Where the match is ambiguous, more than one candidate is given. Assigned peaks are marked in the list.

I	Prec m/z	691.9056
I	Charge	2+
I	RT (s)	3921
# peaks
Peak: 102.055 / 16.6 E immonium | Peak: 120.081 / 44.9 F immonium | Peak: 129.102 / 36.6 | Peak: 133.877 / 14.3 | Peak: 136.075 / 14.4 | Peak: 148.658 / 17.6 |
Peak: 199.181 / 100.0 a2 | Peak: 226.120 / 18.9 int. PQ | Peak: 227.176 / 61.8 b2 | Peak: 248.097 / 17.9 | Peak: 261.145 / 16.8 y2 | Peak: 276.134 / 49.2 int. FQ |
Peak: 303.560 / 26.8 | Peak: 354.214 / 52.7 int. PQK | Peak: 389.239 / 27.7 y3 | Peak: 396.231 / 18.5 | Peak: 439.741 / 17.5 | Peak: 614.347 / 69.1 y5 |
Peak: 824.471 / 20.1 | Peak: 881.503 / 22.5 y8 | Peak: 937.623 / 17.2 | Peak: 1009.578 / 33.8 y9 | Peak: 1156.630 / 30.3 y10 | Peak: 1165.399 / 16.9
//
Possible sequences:
1. LIFQGPLPQKIE (high)
Calculated monoisotopic mass: 1381.7969 Da
Error: -0.2 ppm
Intensity explained: 71%
Cleavages seen: 6 of 11
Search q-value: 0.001
Protein: Sialate O-acetylesterase (SIAE, F1N0F2)
Position in protein: 540-551
Precursor neutral mass: 1381.797 Da
Order not shown by the fragments: G5-L7, P8-Q9, I11-E12

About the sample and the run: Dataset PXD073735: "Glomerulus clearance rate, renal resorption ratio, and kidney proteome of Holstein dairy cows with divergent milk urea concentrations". The sample is from Bos taurus. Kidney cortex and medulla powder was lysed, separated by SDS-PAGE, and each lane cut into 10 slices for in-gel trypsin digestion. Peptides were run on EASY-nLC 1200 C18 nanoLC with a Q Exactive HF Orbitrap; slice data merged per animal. The sample: strain: German Holstein; material: kidney cortex and medulla; medium: total mixed ration, 15% crude protein. Proteolysis was carried out with trypsin. Recorded on Q Exactive HF.